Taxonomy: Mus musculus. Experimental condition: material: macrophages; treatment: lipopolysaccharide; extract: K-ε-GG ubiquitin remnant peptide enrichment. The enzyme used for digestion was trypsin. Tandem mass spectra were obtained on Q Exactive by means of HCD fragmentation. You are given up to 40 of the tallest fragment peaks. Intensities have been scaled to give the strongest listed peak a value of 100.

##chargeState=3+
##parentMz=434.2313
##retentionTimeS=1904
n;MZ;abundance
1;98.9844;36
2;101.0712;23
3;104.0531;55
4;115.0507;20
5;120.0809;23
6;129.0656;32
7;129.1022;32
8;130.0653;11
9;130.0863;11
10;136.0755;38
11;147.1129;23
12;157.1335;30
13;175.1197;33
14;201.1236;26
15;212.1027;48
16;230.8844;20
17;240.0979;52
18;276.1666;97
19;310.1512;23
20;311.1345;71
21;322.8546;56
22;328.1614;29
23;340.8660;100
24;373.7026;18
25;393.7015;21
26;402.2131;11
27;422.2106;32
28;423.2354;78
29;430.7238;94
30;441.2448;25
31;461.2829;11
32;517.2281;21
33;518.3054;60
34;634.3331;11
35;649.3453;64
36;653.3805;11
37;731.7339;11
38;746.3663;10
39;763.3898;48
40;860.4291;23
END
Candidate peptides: {"QQALPNMK(gg)TR": "almost certain"}
Formula: C53H93N19O17S; Mass error: +0.2 ppm; Matched intensity: 59%; Bond coverage: 7 of 9; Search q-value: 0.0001; Source protein: Rho GTPase-activating protein 15 (Arhgap15, Q811M1); Position in protein: 130-139; Observed mass: 1299.672 Da; Order not fixed by the main ion series: Q1-A3
Fragment ions:
- 175.12: y_1
- 276.17: y_2
- 518.31: y_3
- 649.35: y_4
- 763.39: y_5
- 430.72: y_6^2
- 328.16: b_3
- 441.24: b_4
- 746.37: y_5-17
- 422.21: y_6-17^2
- 240.10: b_2-17
- 310.15: b_3-18
- 311.13: b_3-17
- 423.24: b_4-18
- 634.33: b_6-18
- 101.07: a_1
- 212.10: PN internal
- 104.05: immonium M